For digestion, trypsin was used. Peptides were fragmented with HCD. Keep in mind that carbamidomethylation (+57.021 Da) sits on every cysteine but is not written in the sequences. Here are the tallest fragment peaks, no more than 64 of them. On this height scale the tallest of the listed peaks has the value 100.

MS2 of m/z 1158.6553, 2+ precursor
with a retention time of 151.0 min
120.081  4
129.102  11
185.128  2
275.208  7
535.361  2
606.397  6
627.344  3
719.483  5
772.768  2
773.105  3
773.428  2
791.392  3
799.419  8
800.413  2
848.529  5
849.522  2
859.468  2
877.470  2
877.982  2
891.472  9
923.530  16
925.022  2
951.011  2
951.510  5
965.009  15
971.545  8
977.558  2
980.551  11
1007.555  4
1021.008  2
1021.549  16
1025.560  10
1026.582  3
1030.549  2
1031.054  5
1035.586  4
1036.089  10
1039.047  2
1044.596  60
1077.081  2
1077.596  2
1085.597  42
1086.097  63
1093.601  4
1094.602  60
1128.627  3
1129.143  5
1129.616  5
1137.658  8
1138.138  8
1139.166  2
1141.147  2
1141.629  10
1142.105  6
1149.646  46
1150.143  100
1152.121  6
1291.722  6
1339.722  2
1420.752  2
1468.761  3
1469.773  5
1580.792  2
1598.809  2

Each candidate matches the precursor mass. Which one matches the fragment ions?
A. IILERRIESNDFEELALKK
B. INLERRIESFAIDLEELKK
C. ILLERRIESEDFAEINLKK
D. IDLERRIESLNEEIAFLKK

D: IDLERRIESLNEEIAFLKK. Matched b and y ions per candidate: 6 for A, 4 for B, 5 for C and 19 for D.

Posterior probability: 99%
Ion assignments: imm(F) = 120.081, y_1-H2O = 129.102, IA internal = 185.128, y_2 = 275.208, y_4 = 535.361, y_5 = 606.397, b_5 = 627.344, y_6 = 719.483, b_13++ = 799.419, y_7 = 848.529, b_15++ = 891.472, y_15++ = 923.530, b_16++ = 965.009, y_8 = 977.558, b_8-H2O = 1007.555, b_17++ = 1021.549, b_8 = 1025.560, y_17-H2O++ = 1035.586, y_17-NH3++ = 1036.089, y_17++ = 1044.596, b_18-NH3++ = 1077.081, b_18++ = 1085.597, b_18++ iso1 = 1086.097, y_18-NH3++ = 1093.601, b_9-H2O = 1094.602, p-H2O++ = 1149.646, p-NH3++ = 1150.143, y_11 = 1291.722, b_11 = 1339.722, y_12 = 1420.752, b_12 = 1468.761, b_13-NH3 = 1580.792